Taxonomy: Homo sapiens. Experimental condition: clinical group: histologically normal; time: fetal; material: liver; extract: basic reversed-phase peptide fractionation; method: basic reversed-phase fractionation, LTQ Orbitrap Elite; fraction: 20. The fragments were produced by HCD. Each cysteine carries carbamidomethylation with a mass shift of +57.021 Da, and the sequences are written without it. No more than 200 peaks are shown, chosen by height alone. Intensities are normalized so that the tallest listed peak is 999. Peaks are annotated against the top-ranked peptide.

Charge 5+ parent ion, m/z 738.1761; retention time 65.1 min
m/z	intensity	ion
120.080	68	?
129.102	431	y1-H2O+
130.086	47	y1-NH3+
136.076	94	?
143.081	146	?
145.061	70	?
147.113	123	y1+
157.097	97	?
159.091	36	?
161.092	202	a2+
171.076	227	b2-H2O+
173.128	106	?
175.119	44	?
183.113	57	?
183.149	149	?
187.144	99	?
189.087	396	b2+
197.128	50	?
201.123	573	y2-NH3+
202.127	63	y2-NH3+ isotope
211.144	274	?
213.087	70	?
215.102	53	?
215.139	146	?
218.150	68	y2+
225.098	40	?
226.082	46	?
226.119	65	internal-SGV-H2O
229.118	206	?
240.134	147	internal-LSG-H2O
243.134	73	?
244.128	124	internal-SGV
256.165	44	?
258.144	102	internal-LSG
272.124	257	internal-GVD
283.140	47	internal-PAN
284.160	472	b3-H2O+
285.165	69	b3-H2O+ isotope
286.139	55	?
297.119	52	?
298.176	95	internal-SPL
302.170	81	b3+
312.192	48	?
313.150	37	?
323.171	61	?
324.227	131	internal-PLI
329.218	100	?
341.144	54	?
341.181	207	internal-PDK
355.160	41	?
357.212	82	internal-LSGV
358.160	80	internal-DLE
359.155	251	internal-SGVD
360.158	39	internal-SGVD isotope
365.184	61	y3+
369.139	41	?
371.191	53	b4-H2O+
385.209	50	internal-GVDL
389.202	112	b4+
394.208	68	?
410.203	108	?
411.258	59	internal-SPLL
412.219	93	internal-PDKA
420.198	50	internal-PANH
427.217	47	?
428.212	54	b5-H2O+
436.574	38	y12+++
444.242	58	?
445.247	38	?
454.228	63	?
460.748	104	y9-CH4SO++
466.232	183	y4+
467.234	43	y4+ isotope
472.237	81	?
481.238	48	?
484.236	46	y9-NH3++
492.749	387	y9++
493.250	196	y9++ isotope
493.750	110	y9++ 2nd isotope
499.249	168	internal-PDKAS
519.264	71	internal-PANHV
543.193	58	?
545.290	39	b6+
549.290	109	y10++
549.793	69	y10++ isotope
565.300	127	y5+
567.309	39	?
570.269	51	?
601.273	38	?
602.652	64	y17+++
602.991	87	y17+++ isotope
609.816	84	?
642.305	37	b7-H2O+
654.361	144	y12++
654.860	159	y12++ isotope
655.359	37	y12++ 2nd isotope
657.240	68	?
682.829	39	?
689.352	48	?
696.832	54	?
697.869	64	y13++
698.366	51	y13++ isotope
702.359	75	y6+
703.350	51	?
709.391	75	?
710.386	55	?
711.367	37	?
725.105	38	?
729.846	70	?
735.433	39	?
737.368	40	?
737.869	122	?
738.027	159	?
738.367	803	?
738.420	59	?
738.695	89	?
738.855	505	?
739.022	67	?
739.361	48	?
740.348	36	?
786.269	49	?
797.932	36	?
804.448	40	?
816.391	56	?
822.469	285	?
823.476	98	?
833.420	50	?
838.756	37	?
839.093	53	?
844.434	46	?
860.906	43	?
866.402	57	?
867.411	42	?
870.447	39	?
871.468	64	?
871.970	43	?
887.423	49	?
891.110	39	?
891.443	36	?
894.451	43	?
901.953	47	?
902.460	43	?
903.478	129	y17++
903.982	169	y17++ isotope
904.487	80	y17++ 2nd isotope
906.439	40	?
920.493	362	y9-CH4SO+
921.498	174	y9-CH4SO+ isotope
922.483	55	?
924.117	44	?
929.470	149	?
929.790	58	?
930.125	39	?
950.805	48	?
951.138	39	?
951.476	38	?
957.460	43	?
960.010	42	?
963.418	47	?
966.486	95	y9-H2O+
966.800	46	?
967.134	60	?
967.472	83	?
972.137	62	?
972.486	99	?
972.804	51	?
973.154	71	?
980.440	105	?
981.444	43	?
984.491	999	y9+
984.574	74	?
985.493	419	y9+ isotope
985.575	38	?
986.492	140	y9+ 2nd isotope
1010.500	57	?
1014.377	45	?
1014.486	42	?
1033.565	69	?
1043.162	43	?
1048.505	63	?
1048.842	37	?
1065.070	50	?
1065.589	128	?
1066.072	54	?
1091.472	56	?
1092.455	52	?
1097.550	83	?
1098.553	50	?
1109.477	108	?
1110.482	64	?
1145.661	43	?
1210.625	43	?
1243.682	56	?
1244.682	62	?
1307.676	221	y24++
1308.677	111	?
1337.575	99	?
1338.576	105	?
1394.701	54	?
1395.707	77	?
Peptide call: STLSGVDLENGTCSHPLIPDKASPLLPANHVTM(+15.99)AK, 0.90
PTMs: oxidation on M33 | Calculated mass: 3685.8444 Da | Precursor mass error: -0.1 ppm | Intensity explained: 50% | Taxon: Homo sapiens | Observed mass: 3685.844 Da